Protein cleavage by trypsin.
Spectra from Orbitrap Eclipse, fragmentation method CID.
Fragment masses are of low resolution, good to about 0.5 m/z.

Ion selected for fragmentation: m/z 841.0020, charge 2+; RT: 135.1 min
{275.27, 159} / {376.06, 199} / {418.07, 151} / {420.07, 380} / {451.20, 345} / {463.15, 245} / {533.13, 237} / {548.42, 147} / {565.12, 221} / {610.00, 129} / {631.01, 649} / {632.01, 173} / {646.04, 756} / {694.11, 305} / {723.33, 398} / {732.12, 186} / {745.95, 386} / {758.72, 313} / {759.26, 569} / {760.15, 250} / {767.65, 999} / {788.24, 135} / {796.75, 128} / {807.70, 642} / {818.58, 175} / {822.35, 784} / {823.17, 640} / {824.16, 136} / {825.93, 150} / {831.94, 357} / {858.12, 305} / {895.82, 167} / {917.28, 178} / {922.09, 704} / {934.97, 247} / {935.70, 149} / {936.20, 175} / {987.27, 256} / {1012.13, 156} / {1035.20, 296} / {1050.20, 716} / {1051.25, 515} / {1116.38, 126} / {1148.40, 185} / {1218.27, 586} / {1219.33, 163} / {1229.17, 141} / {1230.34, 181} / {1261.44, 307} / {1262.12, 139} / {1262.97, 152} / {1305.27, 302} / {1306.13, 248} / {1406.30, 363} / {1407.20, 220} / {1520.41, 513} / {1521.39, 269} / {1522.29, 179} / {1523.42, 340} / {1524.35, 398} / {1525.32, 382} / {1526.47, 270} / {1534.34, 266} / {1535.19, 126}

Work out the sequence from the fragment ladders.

The neutral mass of the precursor (m/z 841.0020, 2+) is 1679.989 Da.

y-ion series, C-terminus onward, starting at 19.018 (water plus a proton):
y1 451.20: +432.18 = K(+304.21)
y2 565.12: +113.92 = N
y3 694.11: +128.99 = E
y4 823.17: +129.06 = E
y5 922.09: +98.92 = V
y6 1035.20: +113.11 = L/I
y7 1148.40: +113.20 = L/I
y8 1261.44: +113.04 = L/I
Last y -> MH+ (whole peptide): 419.56 = D with the terminal +304.21

b-ion ladder, read starting at the N-terminus, from a single proton (1.007):
b1 420.07: +419.06 = D with the terminal +304.21
b2 533.13: +113.06 = L/I
b3 646.04: +112.91 = L/I
b4 759.26: +113.22 = L/I
b5 858.12: +98.86 = V
b6 987.27: +129.15 = E
b7 1116.38: +129.11 = E
b8 1230.34: +113.96 = N
How far from the last b ion to MH+ minus water? 432.65 = K(+304.21)

We match the spectrum to [+304.2071]-DLLIVEENK[+304.2071], calculated mass 1679.995 Da. The mass differences alone cannot distinguish L from I.

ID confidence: 99%
Peaks accounted for:
b3	646.04
y5	922.09
y8^2	631.01
y4	823.17
b4	759.26
b1	420.07
precursor-H2O^2	831.94
y1	451.20
y8	1261.44
y3	694.11
b5	858.12
y6	1035.20
b6	987.27
b4 M+1	760.15
b2	533.13
y2	565.12
y7	1148.40
b8	1230.34
y4 M+1	824.16
b7	1116.38